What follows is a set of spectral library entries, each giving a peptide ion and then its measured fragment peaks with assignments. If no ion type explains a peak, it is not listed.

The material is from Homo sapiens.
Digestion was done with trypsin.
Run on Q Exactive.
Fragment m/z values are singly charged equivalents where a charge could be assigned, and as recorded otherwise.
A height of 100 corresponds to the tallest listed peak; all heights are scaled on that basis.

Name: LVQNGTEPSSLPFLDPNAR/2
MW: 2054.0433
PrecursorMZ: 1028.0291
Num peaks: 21
175.118 3 y1
185.164 4 a2
213.159 3 b2
228.135 3 int. VQ
243.109 3 int. QN
341.217 8 b3
342.177 2 int. VQN
457.250 71 y4
572.276 8 y5
685.367 2 y6
724.363 4 b7-H2O
742.372 4 b7
929.480 64 y8
1042.555 4 y9
1129.596 3 y10
1216.634 3 y11
1313.678 100 y12
1442.718 19 y13
1543.759 6 y14
1600.789 7 y15
1714.831 13 y16
Match probability: 99%